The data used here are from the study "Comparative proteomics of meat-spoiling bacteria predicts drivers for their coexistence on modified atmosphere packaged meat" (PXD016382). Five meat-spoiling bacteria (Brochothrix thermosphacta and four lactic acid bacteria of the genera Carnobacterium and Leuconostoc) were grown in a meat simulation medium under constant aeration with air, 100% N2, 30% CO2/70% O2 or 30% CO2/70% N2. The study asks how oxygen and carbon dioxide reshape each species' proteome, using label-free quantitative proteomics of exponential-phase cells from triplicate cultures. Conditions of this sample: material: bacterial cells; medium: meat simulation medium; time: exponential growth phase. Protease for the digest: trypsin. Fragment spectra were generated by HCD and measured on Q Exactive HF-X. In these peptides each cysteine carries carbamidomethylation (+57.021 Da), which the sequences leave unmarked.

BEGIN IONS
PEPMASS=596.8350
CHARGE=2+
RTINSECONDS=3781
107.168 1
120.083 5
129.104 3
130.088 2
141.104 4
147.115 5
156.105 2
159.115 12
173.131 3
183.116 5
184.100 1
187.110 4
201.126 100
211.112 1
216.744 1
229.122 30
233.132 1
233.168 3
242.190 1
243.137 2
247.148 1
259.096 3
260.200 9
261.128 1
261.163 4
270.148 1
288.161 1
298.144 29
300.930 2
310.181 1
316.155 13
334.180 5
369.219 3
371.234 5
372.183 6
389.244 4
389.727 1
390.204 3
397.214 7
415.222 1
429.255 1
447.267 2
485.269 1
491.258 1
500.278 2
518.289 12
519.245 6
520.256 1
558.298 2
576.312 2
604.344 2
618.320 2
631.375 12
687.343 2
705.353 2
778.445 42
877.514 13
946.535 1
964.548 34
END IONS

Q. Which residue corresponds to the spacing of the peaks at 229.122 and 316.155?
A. The distance between the peaks is 87.033, which fits the residue mass of serine (S), 87.032.

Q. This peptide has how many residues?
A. Peptide length = 10 residues.

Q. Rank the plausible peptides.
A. DLSVFIEELK
Match probability: 0.99

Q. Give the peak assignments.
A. Imm-F at 120.083; y1-H2O at 129.104; y1-NH3 at 130.088; y1 at 147.115; int SV-CO at 159.115; int SV at 187.110; a2 at 201.126; b2-H2O at 211.112; b2 at 229.122; int FI-CO at 233.168; y2-H2O at 242.190; int IE at 243.137; int VF at 247.148; int EE at 259.096; y2 at 260.200; int FI at 261.163; a3 at 288.161; b3-H2O at 298.144; b3 at 316.155; int SVF at 334.180; y3-H2O at 371.234; int IEE at 372.183; y3 at 389.244; y6(2+) at 389.727; b4-H2O at 397.214; b4 at 415.222; int LSVF at 447.267; int IEEL at 485.269; y4-H2O at 500.278; y4 at 518.289; y5 at 631.375; y6 at 778.445; y7 at 877.514; y8-H2O at 946.535; y8 at 964.548